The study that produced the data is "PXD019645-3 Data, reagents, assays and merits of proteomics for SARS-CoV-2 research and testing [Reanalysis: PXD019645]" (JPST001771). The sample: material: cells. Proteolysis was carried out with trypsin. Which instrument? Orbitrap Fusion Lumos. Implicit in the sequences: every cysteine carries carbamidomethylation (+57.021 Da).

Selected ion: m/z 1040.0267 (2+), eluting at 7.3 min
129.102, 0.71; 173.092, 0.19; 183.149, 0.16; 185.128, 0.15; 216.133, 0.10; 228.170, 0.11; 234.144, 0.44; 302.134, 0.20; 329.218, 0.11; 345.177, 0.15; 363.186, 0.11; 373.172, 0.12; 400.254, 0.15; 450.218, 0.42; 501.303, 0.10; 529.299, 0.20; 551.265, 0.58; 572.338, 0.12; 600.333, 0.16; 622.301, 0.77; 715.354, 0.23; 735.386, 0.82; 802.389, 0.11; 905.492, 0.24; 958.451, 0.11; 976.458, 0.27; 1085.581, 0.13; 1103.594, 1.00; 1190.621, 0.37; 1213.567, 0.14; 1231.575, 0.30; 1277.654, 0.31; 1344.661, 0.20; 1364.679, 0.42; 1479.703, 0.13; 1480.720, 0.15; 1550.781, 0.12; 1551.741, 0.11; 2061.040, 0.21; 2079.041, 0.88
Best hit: KVTAEADSSSPTGILATSESK
Probability: 0.99
Formula: C86H147N23O36
Precursor error: +0.5 ppm
Explained intensity: 93%
Backbone bonds with an ion: 17 of 20
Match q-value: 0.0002
Measured neutral mass: 2078.039 Da
Order taken from the database: K1-V2, P11-T12, S20-K21
What each peak is: 234.144 is y2, 363.186 is y3, 450.218 is y4, 551.265 is y5, 622.301 is y6, 735.386 is y7, 905.492 is y9, 1103.594 is y11, 1190.621 is y12, 1277.654 is y13, 1364.679 is y14, 1479.703 is y15, 228.170 is b2, 329.218 is b3, 400.254 is b4, 529.299 is b5, 600.333 is b6, 715.354 is b7, 802.389 is b8, 976.458 is b10, 1231.575 is b13, 1344.661 is b14, 129.102 is y1-H2O, 216.133 is y2-H2O, 345.177 is y3-H2O, 1085.581 is y11-H2O, 958.451 is b10-H2O, 1213.567 is b13-H2O, 501.303 is a5, 572.338 is a6, 2079.041 is prec, 173.092 is TA internal, 185.128 is LA internal, 302.134 is TAE internal, 373.172 is TAEA internal